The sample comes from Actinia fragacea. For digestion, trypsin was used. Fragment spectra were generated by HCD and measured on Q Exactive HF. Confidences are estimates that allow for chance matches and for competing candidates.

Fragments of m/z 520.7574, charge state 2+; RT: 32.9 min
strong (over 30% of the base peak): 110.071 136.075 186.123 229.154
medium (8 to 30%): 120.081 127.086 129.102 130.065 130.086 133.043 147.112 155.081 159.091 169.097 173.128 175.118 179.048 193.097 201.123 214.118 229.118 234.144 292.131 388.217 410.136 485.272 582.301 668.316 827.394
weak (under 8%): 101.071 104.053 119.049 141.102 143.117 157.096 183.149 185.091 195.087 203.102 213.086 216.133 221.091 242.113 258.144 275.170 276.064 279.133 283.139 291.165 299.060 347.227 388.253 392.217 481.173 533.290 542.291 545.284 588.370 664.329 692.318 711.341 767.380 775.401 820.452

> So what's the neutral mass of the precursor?
The neutral mass is 1039.500 Da, from (m/z − 1.00728) × 2.

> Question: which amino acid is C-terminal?
Residue: lysine (K).

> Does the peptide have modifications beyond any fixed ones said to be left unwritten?
Negative.

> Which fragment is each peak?
147.112	y1
234.144	y2
347.227	y3
533.290	y5
664.329	y6
827.394	y7
214.118	b2
129.102	y1-H2O
130.086	y1-NH3
216.133	y2-H2O
201.123	y4-NH3++
258.144	y5-H2O++
186.123	a2
410.136	int YMD
481.173	int YMDA
104.053	M immonium
136.075	Y immonium

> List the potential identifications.
  NVYMDAISK	confident, 99%